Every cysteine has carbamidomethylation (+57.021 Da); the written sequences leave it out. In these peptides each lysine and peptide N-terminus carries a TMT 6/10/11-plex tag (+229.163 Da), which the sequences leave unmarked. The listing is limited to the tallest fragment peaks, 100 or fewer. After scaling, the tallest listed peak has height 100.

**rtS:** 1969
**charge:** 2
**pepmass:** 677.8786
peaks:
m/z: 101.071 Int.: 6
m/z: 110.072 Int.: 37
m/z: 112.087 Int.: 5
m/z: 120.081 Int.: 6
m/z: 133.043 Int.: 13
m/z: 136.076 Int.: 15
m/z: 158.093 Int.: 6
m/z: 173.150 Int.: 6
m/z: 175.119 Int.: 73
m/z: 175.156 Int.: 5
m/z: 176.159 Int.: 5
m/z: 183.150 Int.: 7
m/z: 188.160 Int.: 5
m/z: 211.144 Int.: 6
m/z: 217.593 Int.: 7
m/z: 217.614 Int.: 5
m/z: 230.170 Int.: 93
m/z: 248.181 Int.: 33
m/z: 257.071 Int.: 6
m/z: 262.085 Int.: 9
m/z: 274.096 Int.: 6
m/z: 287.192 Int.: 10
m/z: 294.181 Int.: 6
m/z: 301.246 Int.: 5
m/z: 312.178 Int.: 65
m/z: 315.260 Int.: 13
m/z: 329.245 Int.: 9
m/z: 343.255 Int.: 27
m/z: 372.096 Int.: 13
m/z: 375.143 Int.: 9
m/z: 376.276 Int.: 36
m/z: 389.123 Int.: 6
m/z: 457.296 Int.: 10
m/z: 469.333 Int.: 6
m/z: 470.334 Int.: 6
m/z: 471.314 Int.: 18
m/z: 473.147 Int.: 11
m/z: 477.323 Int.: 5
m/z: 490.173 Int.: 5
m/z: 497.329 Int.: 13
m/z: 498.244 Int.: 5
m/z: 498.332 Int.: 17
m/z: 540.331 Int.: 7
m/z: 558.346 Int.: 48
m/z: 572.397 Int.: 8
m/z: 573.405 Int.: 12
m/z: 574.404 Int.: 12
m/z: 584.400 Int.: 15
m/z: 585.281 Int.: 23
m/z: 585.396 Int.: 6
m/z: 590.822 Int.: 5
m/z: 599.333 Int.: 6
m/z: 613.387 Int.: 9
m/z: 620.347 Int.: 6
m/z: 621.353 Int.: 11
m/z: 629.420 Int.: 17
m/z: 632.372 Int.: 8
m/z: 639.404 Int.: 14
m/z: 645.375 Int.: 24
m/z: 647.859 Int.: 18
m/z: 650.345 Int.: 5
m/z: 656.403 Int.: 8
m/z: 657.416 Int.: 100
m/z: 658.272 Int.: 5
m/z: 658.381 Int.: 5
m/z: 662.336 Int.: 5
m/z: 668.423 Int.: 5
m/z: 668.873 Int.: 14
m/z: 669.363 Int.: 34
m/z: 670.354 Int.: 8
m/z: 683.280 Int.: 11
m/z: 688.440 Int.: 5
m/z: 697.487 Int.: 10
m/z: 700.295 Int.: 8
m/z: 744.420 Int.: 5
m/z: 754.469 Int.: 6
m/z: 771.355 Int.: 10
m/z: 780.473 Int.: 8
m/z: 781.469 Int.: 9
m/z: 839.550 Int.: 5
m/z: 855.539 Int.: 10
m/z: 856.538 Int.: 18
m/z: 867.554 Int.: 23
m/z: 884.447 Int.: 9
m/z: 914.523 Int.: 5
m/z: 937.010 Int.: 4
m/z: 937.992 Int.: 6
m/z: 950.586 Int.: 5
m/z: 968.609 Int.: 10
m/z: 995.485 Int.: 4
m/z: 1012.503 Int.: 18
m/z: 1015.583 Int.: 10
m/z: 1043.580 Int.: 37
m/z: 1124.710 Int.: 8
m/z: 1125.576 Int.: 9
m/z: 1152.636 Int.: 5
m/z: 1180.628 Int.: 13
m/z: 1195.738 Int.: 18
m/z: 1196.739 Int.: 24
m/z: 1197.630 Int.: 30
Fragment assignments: 101.071 = imm Q, 110.072 = imm H, 112.087 = imm R-17, 133.043 = imm C(cam), 158.093 = y1-17, 175.119 = y1, 230.170 = whole tag, 312.178 = y2, 315.260 = a1, 343.255 = b1, 471.314 = b2, 498.244 = y4, 584.400 = b3, 590.822 = b8^2, 658.272 = y5, 668.873 = p-18^2, 669.363 = p-17^2, 697.487 = b4, 771.355 = y6, 884.447 = y7, 914.523 = b6, 995.485 = y8-17, 1012.503 = y8, 1015.583 = a7, 1043.580 = b7, 1152.636 = a8, 1180.628 = b8
Match: LQLLCGEHR
Match confidence: secure
Elemental formula: C55[13C]4H100N17[15N]O16S
Calculated monoisotopic mass: 1353.7390 Da
Mass error: +2.7 ppm
Cleavages seen: 8 of 8
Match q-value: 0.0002

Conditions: Taxonomy: Rattus norvegicus. Sample conditions: material: adenohypophysis; multiplexed conditions: negative control and GnRH (gonadorelin) treated. Proteins were subjected to digestion with trypsin. The mass spectrometer used was Q Exactive HF, with HCD as the fragmentation method.